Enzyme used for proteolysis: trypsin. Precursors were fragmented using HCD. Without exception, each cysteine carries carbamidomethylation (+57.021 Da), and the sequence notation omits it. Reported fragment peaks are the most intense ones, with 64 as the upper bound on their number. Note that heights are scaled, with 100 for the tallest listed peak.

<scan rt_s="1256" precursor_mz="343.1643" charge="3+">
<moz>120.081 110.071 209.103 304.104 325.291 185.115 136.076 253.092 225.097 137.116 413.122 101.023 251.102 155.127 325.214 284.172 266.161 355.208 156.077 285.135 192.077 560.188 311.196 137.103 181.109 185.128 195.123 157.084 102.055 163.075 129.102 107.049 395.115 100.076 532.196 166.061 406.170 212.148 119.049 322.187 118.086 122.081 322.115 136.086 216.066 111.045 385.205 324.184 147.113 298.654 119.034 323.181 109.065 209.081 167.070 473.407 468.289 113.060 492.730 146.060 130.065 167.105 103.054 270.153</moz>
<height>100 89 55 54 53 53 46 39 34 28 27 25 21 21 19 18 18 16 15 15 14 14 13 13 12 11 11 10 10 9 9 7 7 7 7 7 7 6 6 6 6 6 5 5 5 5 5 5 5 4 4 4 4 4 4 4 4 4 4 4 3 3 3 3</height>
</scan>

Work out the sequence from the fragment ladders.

Precursor at m/z 343.1643 and 3+, hence neutral mass 1026.471 Da.

From a start of water plus a proton (19.018), the y ions read from the C-terminal end:
y1 147.113: +128.095 = K
y2 284.172: +137.059 = H
y3 355.208: +71.036 = A
y4 468.289: +113.081 = L/I
Step from the last y ion to MH+: 559.19 = an open gap

b series (read from the N-terminus; start 1.007, a proton):
b2 253.092: +252.085 = a gap that may be D + H (this step gives no order)
b3 413.122: +160.030 = C(+57.02)
b4 560.188: +147.066 = F

What the steps support is <gap 252.085>CFLAHK; they leave the rest open. I and L are not distinguished.

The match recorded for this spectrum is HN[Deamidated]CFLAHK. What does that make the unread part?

Gap 252.085 -> HN[Deamidated] (252.086)
The whole peptide comes to 1026.471 Da, against 1026.471 measured.

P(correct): 99%
What each peak is: 110.071 is immonium H; 120.081 is immonium F; 129.102 is y1-H2O; 147.113 is y1; 225.097 is a2; 253.092 is b2; 266.161 is y2-H2O; 284.172 is y2; 322.187 is internal LAH; 355.208 is y3; 395.115 is b3-H2O; 413.122 is b3; 468.289 is y4; 532.196 is a4; 560.188 is b4